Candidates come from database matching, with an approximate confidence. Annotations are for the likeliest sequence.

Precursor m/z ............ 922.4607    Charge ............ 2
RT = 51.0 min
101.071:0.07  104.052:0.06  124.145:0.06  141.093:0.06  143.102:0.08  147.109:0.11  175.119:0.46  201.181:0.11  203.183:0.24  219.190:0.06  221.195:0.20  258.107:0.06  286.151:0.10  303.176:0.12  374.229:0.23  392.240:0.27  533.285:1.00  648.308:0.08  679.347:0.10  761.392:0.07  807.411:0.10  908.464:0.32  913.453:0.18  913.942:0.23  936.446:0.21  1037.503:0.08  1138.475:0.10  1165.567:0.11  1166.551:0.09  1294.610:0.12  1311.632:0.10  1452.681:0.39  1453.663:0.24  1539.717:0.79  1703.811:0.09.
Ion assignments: y1+ 175.119, y2+ 303.176, y4+ 533.285, y5+ 648.308, y6+ 761.392, y7+ 908.464, y8+ 1037.503, y9+ 1165.567, y10+ 1294.610, y12+ 1452.681, b1+ 392.240, b4+ 679.347, b5+ 807.411, b6+ 936.446, b9+ 1311.632, y2-NH3+ 286.151, precursor-H2O++ 913.453, precursor-NH3++ 913.942, int(EQ) 258.107, Q immonium 101.071, M immonium 104.052
Plausible peptides:
* (itraq8)-SGTEQEFIDMVQR 0.99
Molecular formula: C71[13C]7H126N21[15N]O27S
Precursor error: -1.1 ppm
Cleavages seen: 10 of 12
Taxon: Trichinella pseudospiralis
Observed mass: 1842.907 Da

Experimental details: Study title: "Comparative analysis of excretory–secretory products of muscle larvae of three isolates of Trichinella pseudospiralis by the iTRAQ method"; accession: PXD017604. The material is from Trichinella pseudospiralis. Excretory-secretory products of muscle larvae from three geographic isolates of Trichinella pseudospiralis (Russia, USA, Australia) were compared by iTRAQ-based quantitative proteomics. Each isolate was labelled with two iTRAQ channels, and all six were pooled, so every run holds all isolates. Sample conditions: material: excretory-secretory products of muscle larvae; time: muscle larva stage; isolates mixed: USA, Australia, Russia (2 channels each). The protease used was trypsin. Instrument for these spectra: Q Exactive.